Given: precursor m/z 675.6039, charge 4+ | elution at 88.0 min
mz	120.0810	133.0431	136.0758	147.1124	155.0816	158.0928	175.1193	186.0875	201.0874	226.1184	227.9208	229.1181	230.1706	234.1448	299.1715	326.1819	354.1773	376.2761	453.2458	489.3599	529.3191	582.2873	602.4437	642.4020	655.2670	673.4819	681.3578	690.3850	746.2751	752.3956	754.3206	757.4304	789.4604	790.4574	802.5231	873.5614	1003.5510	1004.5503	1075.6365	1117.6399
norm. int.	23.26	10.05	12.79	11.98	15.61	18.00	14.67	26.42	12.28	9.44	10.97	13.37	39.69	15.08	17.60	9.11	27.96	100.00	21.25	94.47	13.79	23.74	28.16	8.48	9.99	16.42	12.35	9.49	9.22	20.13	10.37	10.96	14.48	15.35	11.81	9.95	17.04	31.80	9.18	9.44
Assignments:
imm C(cam) 133.0431
int(PG) 155.0816
a2 158.0928
b2 186.0875
int(AE) 201.0874
int(PGA) 226.1184
int(ID) 229.1181
tag ion 230.1706
b3 299.1715
int(PGAGA) 354.1773
y1 376.2761
int(PGAGAV) 453.2458
y2 489.3599
y8-H2O++ 529.3191
y3 602.4437
y4 673.4819
b7 746.2751
y13-NH3++ 757.4304
y5 802.5231
y6 873.5614
y8 1075.6365
Hits:
1) NAIDDGC[Carbamidomethyl]VVPGAGAVEVAMAEALIK[TMT6plex] 0.90
PTMs: carbamidomethylation on C7 and a TMT 6/10/11-plex tag on K25 | Precursor error: -0.3 ppm | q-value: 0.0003 | Organism: Homo sapiens | Neutral mass: 2698.386 Da | Order taken from the database: N1-A2, D4-C7, V8-V17, A18-M19

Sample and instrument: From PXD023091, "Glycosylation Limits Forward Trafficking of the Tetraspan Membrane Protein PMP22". The sample material stems from Homo sapiens. Experimental condition: strain: HEK293; material: cell lysate; treatment: anti-myc co-immunoprecipitation (PMP22 bait); extract: anti-myc immunoprecipitate; method: TMT 6-plex, MudPIT LC-MS/MS. The proteins had been digested by trypsin. The fragmentation method was HCD.